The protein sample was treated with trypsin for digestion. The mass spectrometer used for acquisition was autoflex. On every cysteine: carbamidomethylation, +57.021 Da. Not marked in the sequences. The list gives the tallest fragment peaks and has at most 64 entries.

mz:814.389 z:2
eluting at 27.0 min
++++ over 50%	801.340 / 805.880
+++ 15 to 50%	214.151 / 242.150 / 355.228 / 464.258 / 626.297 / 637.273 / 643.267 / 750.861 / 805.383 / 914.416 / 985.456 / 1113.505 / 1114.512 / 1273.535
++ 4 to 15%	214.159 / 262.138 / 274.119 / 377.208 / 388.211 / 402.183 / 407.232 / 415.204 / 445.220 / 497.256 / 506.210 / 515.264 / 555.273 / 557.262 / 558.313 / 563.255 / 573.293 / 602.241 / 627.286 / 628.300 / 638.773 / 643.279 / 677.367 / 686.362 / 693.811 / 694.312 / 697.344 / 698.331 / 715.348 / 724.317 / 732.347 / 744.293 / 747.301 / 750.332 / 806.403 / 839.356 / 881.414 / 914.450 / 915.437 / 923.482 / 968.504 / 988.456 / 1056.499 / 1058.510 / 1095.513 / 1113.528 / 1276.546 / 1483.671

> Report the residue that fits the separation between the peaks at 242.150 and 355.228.
The step is 113.078; leucine or isoleucine (L/I) has residue mass 113.084 and matches it.

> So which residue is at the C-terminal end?
Lysine (K).

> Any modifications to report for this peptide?
None.

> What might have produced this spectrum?
QLLCGAAIGTHEDDK [99%]

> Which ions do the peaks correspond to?
262.138: y2+ +DK; 506.210: y4+ +ED; 643.267: y5+ +H; 801.340: y7+ +GT; 914.416: y8+ +I; 985.456: y9+ +A; 1056.499: y10+ +A; 1113.528: y11+ +G; 557.262: y11++; 1273.535: y12+ +C; 637.273: y12++; 693.811: y13++ +L; 242.150: b2+ +QL; 355.228: b3+ +L; 515.264: b4+ +C; 1095.513: y11-H2O+; 497.256: b4-H2O+; 626.297: b6-NH3+; 697.344: b7-NH3+; 968.504: b10-NH3+; 732.347: b14-H2O++; 214.151: a2+; 805.383: precursor-H2O++; 805.880: precursor-NH3++; 274.119: int LC; 402.183: int LCGA

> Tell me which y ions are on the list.
y2, y4, y5, y7, y8, y9, y10, y11, y12 and y13.